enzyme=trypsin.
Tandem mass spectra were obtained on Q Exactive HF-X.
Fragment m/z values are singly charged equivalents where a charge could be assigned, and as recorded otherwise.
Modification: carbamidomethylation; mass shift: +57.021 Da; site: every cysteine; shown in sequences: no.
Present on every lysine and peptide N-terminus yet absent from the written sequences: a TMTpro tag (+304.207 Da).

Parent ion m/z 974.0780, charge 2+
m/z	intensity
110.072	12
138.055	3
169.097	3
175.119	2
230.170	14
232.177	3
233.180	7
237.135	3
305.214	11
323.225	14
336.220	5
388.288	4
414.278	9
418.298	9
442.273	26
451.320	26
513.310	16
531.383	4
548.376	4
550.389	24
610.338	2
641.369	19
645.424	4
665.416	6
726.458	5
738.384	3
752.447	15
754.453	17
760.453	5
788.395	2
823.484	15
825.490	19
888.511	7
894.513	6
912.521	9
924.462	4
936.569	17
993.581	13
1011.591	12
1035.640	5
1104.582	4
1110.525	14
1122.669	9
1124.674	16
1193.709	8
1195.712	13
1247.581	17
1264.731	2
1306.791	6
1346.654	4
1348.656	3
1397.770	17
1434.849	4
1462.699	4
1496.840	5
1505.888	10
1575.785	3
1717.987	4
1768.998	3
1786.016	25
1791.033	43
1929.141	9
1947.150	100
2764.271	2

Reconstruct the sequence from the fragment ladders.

With m/z 974.0780 and charge 2+, the precursor has a neutral mass of 1946.141 Da.

The y-ion series, read from the C-terminus, with a start of 19.018 (water plus a proton):
y1 451.320: +432.302 = K(+304.21)
y2 550.389: +99.069 = V
y3 665.416: +115.027 = D
y4 752.447: +87.031 = S
y5 823.484: +71.037 = A
y6 936.569: +113.085 = L/I
y7 1035.640: +99.071 = V
y8 1122.669: +87.029 = S
y9 1193.709: +71.040 = A
y10 1306.791: +113.082 = L/I
y11 1434.849: +128.058 = Q
y12 1505.888: +71.039 = A
How far from the last y ion to MH+? 441.26 = H with the terminal +304.21

We read the b series from the N-terminus, starting from a proton (1.007):
b1 442.273: +441.266 = H with the terminal +304.21
b2 513.310: +71.037 = A
b3 641.369: +128.059 = Q
b4 754.453: +113.084 = L/I
b5 825.490: +71.037 = A
b6 912.521: +87.031 = S
b7 1011.591: +99.070 = V
b8 1124.674: +113.083 = L/I
b9 1195.712: +71.038 = A
b11 1397.770: +202.058 = possibly A + M, or D + S
b12 1496.840: +99.070 = V
Remainder from the last b ion to MH+ minus water: 432.30 = K(+304.21)

The peptide assignment is HAQLASVLASDVK, for which the calculated mass is 1946.145 Da. The masses do not tell L from I, so that choice is not read from the ladders.

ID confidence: firm, 99%
Explained peaks: 451.32 = y1 | 550.39 = y2 | 665.42 = y3 | 752.45 = y4 | 823.48 = y5 | 936.57 = y6 | 1035.64 = y7 | 1122.67 = y8 | 1193.71 = y9 | 1306.79 = y10 | 1434.85 = y11 | 1505.89 = y12 | 442.27 = b1 | 513.31 = b2 | 641.37 = b3 | 754.45 = b4 | 825.49 = b5 | 912.52 = b6 | 1011.59 = b7 | 1124.67 = b8 | 1195.71 = b9 | 1397.77 = b11 | 1496.84 = b12 | 894.51 = b6-H2O | 993.58 = b7-H2O | 1264.73 = b10-H2O | 414.28 = a1 | 726.46 = a4 | 1947.15 = precursor | 110.07 = imm H | 305.21 = intact tag